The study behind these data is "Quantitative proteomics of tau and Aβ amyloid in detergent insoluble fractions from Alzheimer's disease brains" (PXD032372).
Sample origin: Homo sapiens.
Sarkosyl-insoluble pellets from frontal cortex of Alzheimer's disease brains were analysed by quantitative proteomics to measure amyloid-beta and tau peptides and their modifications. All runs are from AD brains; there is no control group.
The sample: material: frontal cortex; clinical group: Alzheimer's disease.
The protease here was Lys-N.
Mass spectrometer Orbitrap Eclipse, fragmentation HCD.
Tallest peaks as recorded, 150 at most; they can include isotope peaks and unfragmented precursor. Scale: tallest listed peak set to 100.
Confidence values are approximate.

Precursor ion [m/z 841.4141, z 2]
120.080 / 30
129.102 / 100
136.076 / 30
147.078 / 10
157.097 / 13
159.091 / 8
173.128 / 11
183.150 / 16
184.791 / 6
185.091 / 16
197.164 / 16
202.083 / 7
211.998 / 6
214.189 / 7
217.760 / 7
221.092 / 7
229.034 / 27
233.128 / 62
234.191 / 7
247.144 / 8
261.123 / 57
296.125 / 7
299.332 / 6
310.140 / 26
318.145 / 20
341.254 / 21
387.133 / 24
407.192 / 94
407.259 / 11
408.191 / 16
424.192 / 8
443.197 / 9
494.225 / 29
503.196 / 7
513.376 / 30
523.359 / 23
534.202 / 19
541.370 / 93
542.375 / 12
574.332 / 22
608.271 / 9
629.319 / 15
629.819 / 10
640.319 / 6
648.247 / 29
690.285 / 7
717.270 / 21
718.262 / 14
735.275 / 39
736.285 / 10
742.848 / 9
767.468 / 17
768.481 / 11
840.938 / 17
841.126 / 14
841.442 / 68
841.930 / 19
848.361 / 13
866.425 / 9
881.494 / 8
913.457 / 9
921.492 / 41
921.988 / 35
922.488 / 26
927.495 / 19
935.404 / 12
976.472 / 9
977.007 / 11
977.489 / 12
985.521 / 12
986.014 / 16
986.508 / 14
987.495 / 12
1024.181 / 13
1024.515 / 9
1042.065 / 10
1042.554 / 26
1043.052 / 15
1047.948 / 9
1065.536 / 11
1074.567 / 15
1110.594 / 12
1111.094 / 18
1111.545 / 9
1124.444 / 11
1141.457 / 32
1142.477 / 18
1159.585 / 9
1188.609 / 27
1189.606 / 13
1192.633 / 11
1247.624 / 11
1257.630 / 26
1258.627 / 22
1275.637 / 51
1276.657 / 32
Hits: {"KIVSLPEC(+57.02)FNSPYGA": "firm, 99%"}
Formula: C76H116N18O23S
Error: -2.7 ppm
Cleavages seen: 9 of 14
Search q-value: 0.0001
From protein: Omega-amidase NIT2 (NIT2, Q9NQR4)
Species: Homo sapiens
Measured neutral mass: 1680.814 Da
Ions assigned:
  147.078 y2 +GA
  310.140 y3 +Y
  407.192 y4 +P
  494.225 y5 +S
  608.271 y6 +N
  1141.457 y10
  341.254 b3 +KIV
  541.370 b5 +SL
  767.468 b7 +PE
  927.495 b8 +C(+57.02)
  1074.567 b9 +F
  1188.609 b10 +N
  1275.637 b11 +S
  1124.444 y10-NH3
  523.359 b5-H2O
  1257.630 b11-H2O
  629.319 b11-H2O^2
  214.189 a2
  513.376 a5
  318.145 internal PYG
  387.133 internal PEC(+57.02)
  534.202 internal PEC(+57.02)F
  648.247 internal PEC(+57.02)FN
  735.275 internal PEC(+57.02)FNS
  120.080 imm(F)
  136.076 imm(Y)
  542.375 b5+i
  629.819 b11-H2O^2+i
  1189.606 b10+i
  1258.627 b11-H2O+i